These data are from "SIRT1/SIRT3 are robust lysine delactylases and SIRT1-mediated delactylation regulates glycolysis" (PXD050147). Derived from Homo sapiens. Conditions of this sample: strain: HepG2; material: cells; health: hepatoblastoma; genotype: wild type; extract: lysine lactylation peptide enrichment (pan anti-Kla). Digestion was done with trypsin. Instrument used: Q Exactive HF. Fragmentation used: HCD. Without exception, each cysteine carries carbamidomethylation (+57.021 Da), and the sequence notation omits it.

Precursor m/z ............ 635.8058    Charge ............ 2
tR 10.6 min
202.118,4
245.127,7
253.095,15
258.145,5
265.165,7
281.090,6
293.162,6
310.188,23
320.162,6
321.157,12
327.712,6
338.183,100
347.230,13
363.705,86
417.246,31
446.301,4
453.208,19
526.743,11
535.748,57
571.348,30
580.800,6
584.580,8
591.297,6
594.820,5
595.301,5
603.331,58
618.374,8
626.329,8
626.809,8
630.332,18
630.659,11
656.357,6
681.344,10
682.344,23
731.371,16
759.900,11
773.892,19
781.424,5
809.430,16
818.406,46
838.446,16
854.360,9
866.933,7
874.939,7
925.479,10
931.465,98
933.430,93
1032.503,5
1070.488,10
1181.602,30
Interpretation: K(lac)HDSGAADLER (confidence 0.75)
Precursor neutral mass: 1269.597 Da
Ion assignments: internal HD 253.095; a2 310.188; b2-NH3 321.157; b2 338.183; y3 417.246; b3 453.208; y10-H2O^2+ 526.743; y10^2+ 535.748; y7 731.371; y8 818.406; b8 854.360; y9 933.430; y10 1070.488